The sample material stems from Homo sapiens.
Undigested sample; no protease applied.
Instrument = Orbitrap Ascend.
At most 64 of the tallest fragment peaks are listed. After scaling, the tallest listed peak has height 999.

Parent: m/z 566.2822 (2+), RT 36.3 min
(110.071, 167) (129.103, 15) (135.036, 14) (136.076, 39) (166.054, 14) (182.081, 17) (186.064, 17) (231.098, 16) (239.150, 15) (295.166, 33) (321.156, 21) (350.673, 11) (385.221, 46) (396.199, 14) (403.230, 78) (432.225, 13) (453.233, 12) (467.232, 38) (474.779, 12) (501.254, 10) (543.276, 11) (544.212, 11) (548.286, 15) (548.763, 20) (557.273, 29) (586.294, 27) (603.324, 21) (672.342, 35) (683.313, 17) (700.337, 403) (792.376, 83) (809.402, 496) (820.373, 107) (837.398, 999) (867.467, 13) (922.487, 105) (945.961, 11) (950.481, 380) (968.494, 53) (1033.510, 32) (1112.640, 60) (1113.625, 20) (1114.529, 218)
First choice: RLDSNNHLY, 99%
Mods: none; Mass error: +2.6 ppm; Matched intensity: 79%; Backbone bonds with an ion: 5 of 8; Protein match: Superkiller complex protein 3 (SKIC3, Q6PGP7); Protein positions: 819-827; Organism: Homo sapiens; Neutral mass: 1130.550 Da; Order taken from the database: R1-D3, S4-N5
Interpreted peaks: {"837.398": "b7", "809.402": "a7", "700.337": "b6", "950.481": "b8", "110.071": "immonium H", "820.373": "b7-NH3", "922.487": "a8", "385.221": "b3", "136.076": "immonium Y", "467.232": "b8-NH3^2", "672.342": "a6", "295.166": "y2", "557.273": "precursor-H2O^2", "586.294": "b5", "182.081": "y1", "683.313": "b6-NH3", "432.225": "y3", "350.673": "b6^2"}